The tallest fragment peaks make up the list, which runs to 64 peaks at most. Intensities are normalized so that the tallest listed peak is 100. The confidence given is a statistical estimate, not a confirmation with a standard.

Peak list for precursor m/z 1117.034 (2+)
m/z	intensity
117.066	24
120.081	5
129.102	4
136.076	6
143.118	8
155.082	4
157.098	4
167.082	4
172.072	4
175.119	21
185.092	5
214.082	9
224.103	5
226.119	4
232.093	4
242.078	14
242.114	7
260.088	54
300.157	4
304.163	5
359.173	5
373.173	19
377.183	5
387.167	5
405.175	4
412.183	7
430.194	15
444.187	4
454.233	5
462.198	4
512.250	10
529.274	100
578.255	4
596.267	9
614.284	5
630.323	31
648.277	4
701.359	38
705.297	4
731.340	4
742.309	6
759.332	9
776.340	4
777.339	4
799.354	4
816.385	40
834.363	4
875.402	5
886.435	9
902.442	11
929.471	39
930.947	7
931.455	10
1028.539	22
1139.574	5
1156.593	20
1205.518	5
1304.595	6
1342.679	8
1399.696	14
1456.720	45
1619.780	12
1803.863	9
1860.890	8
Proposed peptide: (cam)-SDLGPSYGGWQVLDATPQER (prob. 65%)
Precursor neutral mass: 2232.053 Da
Fragment annotation:
117.066  a(1)+
136.076  immonium Y
155.082  internal GP
157.098  internal PS-CO
167.082  internal PS-H2O
175.119  y(1)+
185.092  internal PS
224.103  internal GPS-H2O
226.119  internal PQ
232.093  a(2)+
242.078  b(2)-H2O+
242.114  internal GPS
260.088  b(2)+
300.157  internal LDA
304.163  y(2)+
373.173  b(3)+
405.175  internal GPSY
412.183  b(4)-H2O+
430.194  b(4)+
462.198  internal PSYGG
512.250  y(4)-NH3+
529.274  y(4)+
596.267  b(6)-H2O+
614.284  b(6)+
630.323  y(5)+
648.277  internal PSYGGW
701.359  y(6)+
759.332  b(7)-H2O+
777.339  b(7)+
799.354  y(7)-NH3+
816.385  y(7)+
834.363  b(8)+
902.442  y(16)++
929.471  y(8)+
930.947  y(17)++
931.455  y(17)++ iso1
1028.539  y(9)+
1139.574  y(10)-NH3+
1156.593  y(10)+
1205.518  b(11)+
1304.595  b(12)+
1342.679  y(11)+
1399.696  y(12)+
1456.720  y(13)+
1619.780  y(14)+
1803.863  y(16)+
1860.890  y(17)+

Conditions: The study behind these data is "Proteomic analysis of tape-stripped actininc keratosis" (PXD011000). Origin (species): Homo sapiens. Digestion of the proteins employed trypsin. Recorded with HCD fragmentation (instrument: Q Exactive).